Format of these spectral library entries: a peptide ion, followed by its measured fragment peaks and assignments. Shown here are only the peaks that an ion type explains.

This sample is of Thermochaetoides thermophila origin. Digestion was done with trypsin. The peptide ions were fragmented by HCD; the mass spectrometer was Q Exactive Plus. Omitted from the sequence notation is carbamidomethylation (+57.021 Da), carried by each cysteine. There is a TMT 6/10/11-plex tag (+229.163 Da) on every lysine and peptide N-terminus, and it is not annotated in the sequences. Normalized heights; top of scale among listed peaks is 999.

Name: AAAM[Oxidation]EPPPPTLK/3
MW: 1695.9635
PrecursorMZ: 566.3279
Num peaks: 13
230.170 875 whole tag
376.275 582 y1+
392.759 465 y5++
441.286 247 y6++
443.280 362 b3+
560.324 186 p-H2O+++
590.317 274 b4+
590.405 156 y3+
655.359 335 b5-CH4SO+
687.459 689 y4+
719.358 999 b5+
784.512 925 y5+
881.564 165 y6+
Confidence: confident

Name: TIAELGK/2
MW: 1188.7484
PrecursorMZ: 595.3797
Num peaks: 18
230.169 999 whole tag
303.222 133 a1+
331.217 564 b1+
376.274 225 y1+
416.307 140 a2+
426.290 71 b2-H2O+
433.296 449 y2+
444.301 408 b2+
515.338 313 b3+
546.380 482 y3+
586.374 270 p-H2O++
616.387 79 a4+
644.380 682 b4+
675.422 404 y4+
746.460 874 y5+
757.464 376 b5+
814.483 196 b6+
859.542 535 y6+
Confidence: confident

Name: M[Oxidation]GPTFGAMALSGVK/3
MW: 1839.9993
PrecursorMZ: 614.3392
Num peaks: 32
104.053 241 immonium M
120.080 71 immonium F
157.133 28 int(AL-CO)
175.089 22 int(AM-CO)
185.128 21 int(AL)
201.123 31 int(LS)
203.084 43 int(AM)
230.170 88 whole tag
272.159 17 int(ALS)
376.275 426 y1+
377.204 23 b1+
475.343 210 y2+
532.364 647 y3+
601.386 45 y4-H2O+
619.396 905 y4+
632.326 107 b4+
714.471 31 y5-H2O+
732.481 302 y5+
772.418 38 b6-CH4SO+
779.396 49 b5+
785.510 25 y6-H2O+
803.518 135 y6+
836.416 348 b6+
843.455 116 b7-CH4SO+
879.460 66 a7+
907.453 999 b7+
934.558 26 y7+
974.495 55 b8-CH4SO+
1038.493 146 b8+
1045.534 75 b9-CH4SO+
1081.535 19 a9+
1109.530 207 b9+
Confidence: confident